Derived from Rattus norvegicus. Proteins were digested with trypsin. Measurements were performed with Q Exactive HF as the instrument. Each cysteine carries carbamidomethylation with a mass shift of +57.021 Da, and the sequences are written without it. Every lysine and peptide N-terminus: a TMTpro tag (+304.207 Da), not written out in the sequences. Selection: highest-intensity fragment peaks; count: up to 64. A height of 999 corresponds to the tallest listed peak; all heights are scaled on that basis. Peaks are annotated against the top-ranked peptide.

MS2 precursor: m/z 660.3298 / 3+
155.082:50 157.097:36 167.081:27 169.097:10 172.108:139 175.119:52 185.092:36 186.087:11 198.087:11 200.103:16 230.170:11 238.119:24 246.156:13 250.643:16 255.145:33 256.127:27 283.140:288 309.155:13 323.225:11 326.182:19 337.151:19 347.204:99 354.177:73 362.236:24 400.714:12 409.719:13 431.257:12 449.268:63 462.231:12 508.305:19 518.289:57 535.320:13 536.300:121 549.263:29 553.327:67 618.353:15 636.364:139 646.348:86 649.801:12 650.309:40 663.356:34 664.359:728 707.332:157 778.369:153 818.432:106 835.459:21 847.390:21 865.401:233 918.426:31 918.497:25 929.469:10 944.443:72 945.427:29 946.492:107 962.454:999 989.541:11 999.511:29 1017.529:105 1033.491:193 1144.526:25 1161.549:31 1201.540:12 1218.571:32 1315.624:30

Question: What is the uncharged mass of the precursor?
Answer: Neutral mass: 1977.968 Da; formula: (m/z − 1.00728) × 3.

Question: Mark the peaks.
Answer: {"y1 +R": 175.119, "y2 +A": 246.156, "y3 +T": 347.204, "y4 +D": 462.231, "y5 +S": 549.263, "y6 +T": 650.309, "y7 +G": 707.332, "y8 +A": 778.369, "y9 +S": 865.401, "y10 +P": 962.454, "y11 +A": 1033.491, "y12 +Q": 1161.549, "y13 +G": 1218.571, "y14 +P": 1315.624, "b1 +G": 362.236, "b2 +S": 449.268, "b3 +S": 536.300, "b4 +Q": 664.359, "b6 +PG": 818.432, "b7 +Q": 946.492, "b8 +A": 1017.529, "y9-H2O": 847.390, "y10-H2O": 944.443, "y10-NH3": 945.427, "y12-NH3": 1144.526, "y13-NH3": 1201.540, "y14-NH3²⁺": 649.801, "b2-H2O": 431.257, "b3-H2O": 518.289, "b4-H2O": 646.348, "b7-NH3": 929.469, "b8-H2O": 999.511, "a3": 508.305, "a4": 636.364, "a7": 918.497, "PG internal": 155.082, "PS-CO internal": 157.097, "PS-H2O internal": 167.081, "AP internal": 169.097, "QA-CO internal": 172.108, "PS internal": 185.092, "GQ internal": 186.087, "QA internal": 200.103, "APS-H2O internal": 238.119, "APS internal": 256.127, "QPG internal": 283.140, "PGQA internal": 354.177}

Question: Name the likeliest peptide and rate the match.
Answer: GSSQPGQAPSAGTSDTAR 99%